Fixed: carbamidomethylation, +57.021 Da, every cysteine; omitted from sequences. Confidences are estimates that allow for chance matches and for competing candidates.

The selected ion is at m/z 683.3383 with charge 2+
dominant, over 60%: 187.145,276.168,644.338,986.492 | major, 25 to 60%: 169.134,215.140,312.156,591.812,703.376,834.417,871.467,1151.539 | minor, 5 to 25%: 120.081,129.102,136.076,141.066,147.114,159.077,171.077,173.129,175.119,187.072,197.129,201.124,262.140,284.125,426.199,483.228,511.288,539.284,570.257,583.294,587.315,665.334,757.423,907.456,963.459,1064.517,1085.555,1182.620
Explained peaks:
- 175.119: y1
- 187.145: a2
- 197.129: b2-H2O
- 215.140: b2
- 703.376: y6
- 834.417: y7
- 963.459: y8
- 1064.517: y9
- 1151.539: y10
What it could be:
1. TLSTEMGTLQER (prob. 99%)
Molecular formula: C55H96N16O22S
Theoretical neutral mass: 1364.6606 Da
Precursor mass error: +1.1 ppm
Matched intensity: 31%
From protein: ATP synthase subunit beta, chloroplastic (atpB, P19366)
Taxon: Arabidopsis thaliana
Neutral mass: 1364.662 Da
Cleavage: one end was not made by the enzyme

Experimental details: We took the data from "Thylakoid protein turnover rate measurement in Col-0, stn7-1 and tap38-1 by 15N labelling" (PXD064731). The biological source of the sample is Arabidopsis thaliana. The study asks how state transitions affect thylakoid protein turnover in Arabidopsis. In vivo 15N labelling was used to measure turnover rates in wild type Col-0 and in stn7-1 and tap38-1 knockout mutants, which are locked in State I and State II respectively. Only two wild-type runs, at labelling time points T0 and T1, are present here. Sample details: strain: Col-0; genotype: wild type; treatment: 15N metabolic labelling. Digestion enzyme: trypsin. Fragmentation was carried out by HCD, with Orbitrap Exploris 240 as the instrument.